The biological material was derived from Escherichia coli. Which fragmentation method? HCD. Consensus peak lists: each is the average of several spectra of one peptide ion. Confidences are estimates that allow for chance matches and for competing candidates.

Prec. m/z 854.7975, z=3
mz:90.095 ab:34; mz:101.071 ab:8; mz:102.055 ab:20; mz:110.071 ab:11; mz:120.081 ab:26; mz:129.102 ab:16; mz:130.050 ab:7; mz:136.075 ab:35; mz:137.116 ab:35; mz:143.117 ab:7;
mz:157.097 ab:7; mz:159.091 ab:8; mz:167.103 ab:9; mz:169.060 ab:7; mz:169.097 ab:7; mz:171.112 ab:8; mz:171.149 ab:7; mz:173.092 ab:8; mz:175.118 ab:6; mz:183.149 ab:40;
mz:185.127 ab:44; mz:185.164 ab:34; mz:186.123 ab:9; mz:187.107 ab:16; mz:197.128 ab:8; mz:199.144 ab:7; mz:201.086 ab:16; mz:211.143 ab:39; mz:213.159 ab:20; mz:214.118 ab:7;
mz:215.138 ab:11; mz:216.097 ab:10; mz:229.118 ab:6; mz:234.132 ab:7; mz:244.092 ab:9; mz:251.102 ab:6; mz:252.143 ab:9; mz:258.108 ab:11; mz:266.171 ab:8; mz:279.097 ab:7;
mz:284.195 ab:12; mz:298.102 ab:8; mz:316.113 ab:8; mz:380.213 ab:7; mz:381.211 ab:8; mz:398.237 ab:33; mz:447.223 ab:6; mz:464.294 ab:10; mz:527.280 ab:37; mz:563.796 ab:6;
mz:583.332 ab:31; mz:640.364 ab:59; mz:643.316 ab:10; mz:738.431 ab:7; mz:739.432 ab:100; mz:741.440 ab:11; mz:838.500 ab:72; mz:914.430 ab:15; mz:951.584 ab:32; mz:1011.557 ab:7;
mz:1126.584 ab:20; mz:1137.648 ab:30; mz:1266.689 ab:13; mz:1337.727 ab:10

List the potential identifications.
LVK[Label:13C(6)15N(2)]DYLDGVDVAEGELVVLENVR[Label:13C(6)15N(4)] - almost certain, 99%

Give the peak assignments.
[(185.127, "y1"), (284.195, "y2"), (398.237, "y3"), (527.280, "y4"), (640.364, "y5"), (739.432, "y6"), (838.500, "y7"), (951.584, "y8"), (1137.648, "y10"), (1266.689, "y11"), (1337.727, "y12"), (213.159, "b2"), (464.294, "b4"), (1011.557, "b9"), (1126.584, "b10"), (563.796, "b10^2"), (381.211, "y3-NH3"), (185.164, "a2"), (129.102, "internal GV-CO"), (143.117, "internal VA-CO"), (157.097, "internal GV"), (171.112, "internal VA"), (171.149, "internal VV-CO"), (173.092, "internal AE-CO"), (186.123, "internal NV-CO"), (199.144, "internal VV"), (201.086, "internal AE"), (214.118, "internal NV"), (216.097, "internal EN-CO"), (229.118, "internal LD"), (244.092, "internal EN"), (251.102, "internal DY-CO"), (252.143, "internal K[Label:13C(6)15N(2)]D"), (258.108, "internal AEG"), (279.097, "internal DY"), (298.102, "internal EGE-H2O"), (316.113, "internal EGE"), (102.055, "imm. E"), (136.075, "imm. Y")]

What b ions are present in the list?
b2, b4, b9 and b10.